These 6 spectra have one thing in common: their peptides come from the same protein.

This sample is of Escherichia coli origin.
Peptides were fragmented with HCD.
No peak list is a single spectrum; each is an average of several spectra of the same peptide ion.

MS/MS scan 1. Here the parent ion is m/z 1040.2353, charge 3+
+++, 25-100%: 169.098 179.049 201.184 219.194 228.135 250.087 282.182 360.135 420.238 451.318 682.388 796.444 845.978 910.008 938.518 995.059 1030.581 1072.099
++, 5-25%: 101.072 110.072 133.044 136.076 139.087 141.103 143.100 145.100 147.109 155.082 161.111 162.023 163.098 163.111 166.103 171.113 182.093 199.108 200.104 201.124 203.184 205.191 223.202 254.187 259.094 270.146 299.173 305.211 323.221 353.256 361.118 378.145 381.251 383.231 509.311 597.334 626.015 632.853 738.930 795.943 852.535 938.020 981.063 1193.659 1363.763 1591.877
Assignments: 179.049 y1; 796.444 b9^2+; 938.518 b12^2+; 250.087 y2; 169.098 int. PA; 282.182 int. PAI; 910.008 b11^2+; 420.238 b1; 995.059 b13^2+; 228.135 int. VQ; 360.135 y3-18; 1072.099 b15-18^2+; 682.388 b7^2+; 845.978 b10^2+; 1030.581 b14^2+; 270.146 int. TPA; 141.103 int. PA-28; 597.334 b5^2+; 738.930 b8^2+; 133.044 C(cam) immonium; 299.173 int. QGI; 632.853 b6^2+; 101.072 Q immonium; 378.145 y3; 852.535 b2; 305.211 intact tag; 1193.659 b5; 199.108 int. TP; 381.251 int. PAIV; 361.118 y3-17; 200.104 int. QA; 171.113 int. AV; 383.231 int. TPAI; 1591.877 b9; 201.124 int. TV; 509.311 int. PAIVQ; 1363.763 b7
Rank 1: [iTRAQ8plex]-DK[iTRAQ8plex]PEDAVLDVQGIATVTPAIVQAC[Carbamidomethyl]
How sure: 0.99

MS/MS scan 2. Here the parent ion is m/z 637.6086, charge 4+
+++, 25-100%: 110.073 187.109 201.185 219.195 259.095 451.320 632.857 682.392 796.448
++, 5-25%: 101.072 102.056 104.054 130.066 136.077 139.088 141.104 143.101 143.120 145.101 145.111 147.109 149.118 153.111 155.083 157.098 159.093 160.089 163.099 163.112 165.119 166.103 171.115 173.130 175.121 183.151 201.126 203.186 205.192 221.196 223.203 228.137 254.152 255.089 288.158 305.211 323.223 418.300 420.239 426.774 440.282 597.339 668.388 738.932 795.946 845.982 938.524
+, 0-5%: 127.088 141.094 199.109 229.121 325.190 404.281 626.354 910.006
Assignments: 187.109 y2; 796.448 b9^2+; 632.857 b6^2+; 682.392 b7^2+; 597.339 b5^2+; 426.774 b2^2+; 420.239 b1; 305.211 intact tag; 101.072 Q immonium; 938.524 b12^2+; 102.056 E immonium; 738.932 b8^2+; 845.982 b10^2+; 288.158 y3; 910.006 b11^2+
Rank 1: [iTRAQ8plex]-DK[iTRAQ8plex]PEDAVLDVQGIATVTPA
How sure: 0.99

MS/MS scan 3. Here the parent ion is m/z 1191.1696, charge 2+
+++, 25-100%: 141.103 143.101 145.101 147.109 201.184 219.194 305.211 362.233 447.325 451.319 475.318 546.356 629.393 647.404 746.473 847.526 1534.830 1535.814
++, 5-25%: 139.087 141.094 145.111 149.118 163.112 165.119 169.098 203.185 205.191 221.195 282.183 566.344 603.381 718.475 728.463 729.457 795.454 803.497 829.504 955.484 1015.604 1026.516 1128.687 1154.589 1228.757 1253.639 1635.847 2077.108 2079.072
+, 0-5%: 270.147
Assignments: 362.233 b1; 451.319 y1; 475.318 b2; 746.473 b5; 546.356 b3; 647.404 b4; 847.526 b6; 447.325 a2; 305.211 intact tag; 629.393 b4-18; 141.103 int. PA-28; 1534.830 y11; 1535.814 y11 iso1; 728.463 b5-18; 829.504 b6-18; 1026.516 y6; 955.484 y5; 795.454 y4; 566.344 y2; 1015.604 b8; 169.098 int. PA; 1253.639 y8; 1128.687 b9; 1635.847 y12; 718.475 a5; 729.457 b5-18 iso1; 282.183 int. PAI; 1154.589 y7; 270.147 int. TPA
Rank 1: [iTRAQ8plex]-GIATVTPAIVQAC[Carbamidomethyl]TQDK[iTRAQ8plex]
How sure: 0.99

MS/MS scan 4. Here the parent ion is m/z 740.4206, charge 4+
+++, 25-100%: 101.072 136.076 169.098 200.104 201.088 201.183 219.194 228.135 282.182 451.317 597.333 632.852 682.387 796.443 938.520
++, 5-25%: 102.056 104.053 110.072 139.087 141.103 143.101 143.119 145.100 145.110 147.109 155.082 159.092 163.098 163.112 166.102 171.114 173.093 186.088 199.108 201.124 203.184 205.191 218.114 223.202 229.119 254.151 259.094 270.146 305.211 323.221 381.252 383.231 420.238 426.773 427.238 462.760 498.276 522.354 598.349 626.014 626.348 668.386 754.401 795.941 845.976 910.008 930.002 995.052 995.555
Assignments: 796.443 b9^2+; 938.520 b12^2+; 682.387 b7^2+; 200.104 y2-18; 632.852 b6^2+; 201.088 y2-17; 282.182 int. PAI; 101.072 Q immonium; 597.333 b5^2+; 270.146 int. TPA; 845.976 b10^2+; 218.114 y2; 420.238 b1; 426.773 b2^2+; 305.211 intact tag; 910.008 b11^2+; 381.252 int. PAIV; 102.056 E immonium; 598.349 y6; 383.231 int. TPAI; 995.052 b13^2+; 930.002 b12-17^2+
Rank 1: [iTRAQ8plex]-DK[iTRAQ8plex]PEDAVLDVQGIATVTPAIVQA
How sure: 0.99

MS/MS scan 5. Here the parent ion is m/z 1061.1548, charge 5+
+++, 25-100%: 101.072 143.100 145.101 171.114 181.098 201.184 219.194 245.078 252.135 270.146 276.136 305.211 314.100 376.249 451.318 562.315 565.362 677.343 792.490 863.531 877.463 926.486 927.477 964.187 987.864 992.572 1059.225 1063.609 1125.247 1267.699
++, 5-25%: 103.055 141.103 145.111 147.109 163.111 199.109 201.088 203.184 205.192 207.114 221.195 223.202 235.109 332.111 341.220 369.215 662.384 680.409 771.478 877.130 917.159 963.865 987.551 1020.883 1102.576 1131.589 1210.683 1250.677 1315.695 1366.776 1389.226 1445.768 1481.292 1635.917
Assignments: 926.486 b16^3+; 987.864 b18^3+; 877.463 b15^3+; 964.187 b17^3+; 1267.699 y9; 677.343 b4; 181.098 int. PT-18; 562.315 b3; 451.318 y1; 252.135 int. PTA-18; 792.490 y4; 270.146 int. PTA; 565.362 y2; 1063.609 y7; 863.531 y5; 376.249 b1; 305.211 intact tag; 101.072 Q immonium; 992.572 y6; 276.136 int. FQ; 171.114 int. AV; 1059.225 b20^3+; 314.100 int. DES-18; 245.078 int. ED; 1635.917 y13; 199.109 int. PT; 207.114 int. SF-28; 1315.695 b15^2+; 369.215 int. PTAV; 771.478 b6^2+; 1366.776 y10; 201.088 int. AE; 1020.883 b19^3+; 332.111 int. DES; 235.109 int. SF; 662.384 y3-17; 1250.677 y9-17; 1481.292 b18^2+; 1210.683 y8; 1389.226 b16^2+; 1445.768 b17^2+
Rank 1: [iTRAQ8plex]-AADN[Deamidated]K[iTRAQ8plex]K[iTRAQ8plex]PVNSWTC[Carbamidomethyl]EDFLAVDESFQPTAVGFAEALNNK[iTRAQ8plex]
How sure: 0.95

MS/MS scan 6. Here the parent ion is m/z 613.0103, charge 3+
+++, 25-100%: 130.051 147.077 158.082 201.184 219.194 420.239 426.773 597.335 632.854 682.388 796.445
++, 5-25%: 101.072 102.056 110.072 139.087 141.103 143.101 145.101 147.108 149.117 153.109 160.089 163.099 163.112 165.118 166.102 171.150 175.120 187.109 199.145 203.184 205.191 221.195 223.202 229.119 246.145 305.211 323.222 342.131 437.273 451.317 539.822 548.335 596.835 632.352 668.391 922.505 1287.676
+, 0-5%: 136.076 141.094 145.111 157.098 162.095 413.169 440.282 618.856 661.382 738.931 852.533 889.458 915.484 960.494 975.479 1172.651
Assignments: 147.077 y1; 130.051 y1-17; 597.335 b5^2+; 632.854 b6^2+; 796.445 b9^2+; 420.239 b1; 682.388 b7^2+; 426.773 b2^2+; 246.145 y2; 101.072 Q immonium; 305.211 intact tag; 342.131 int. PED; 229.119 y2-17; 539.822 b4^2+; 102.056 E immonium; 413.169 int. PEDA; 738.931 b8^2+; 852.533 b2
Rank 1: [iTRAQ8plex]-DK[iTRAQ8plex]PEDAVLDVQ
How sure: 0.99

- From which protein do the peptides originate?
  Acid stress chaperone HdeA (hdeA, P0AES9).

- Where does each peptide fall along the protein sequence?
  AADNKKPVNSWTCEDFLAVDESFQPTAVGFAEALNNK (27-63), DKPEDAVLDVQ (64-74), DKPEDAVLDVQGIATVTPA (64-82), DKPEDAVLDVQGIATVTPAIVQA (64-86), DKPEDAVLDVQGIATVTPAIVQAC (64-87), GIATVTPAIVQACTQDK (75-91).

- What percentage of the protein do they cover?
  Covered: 65 of 110 residues = 59%.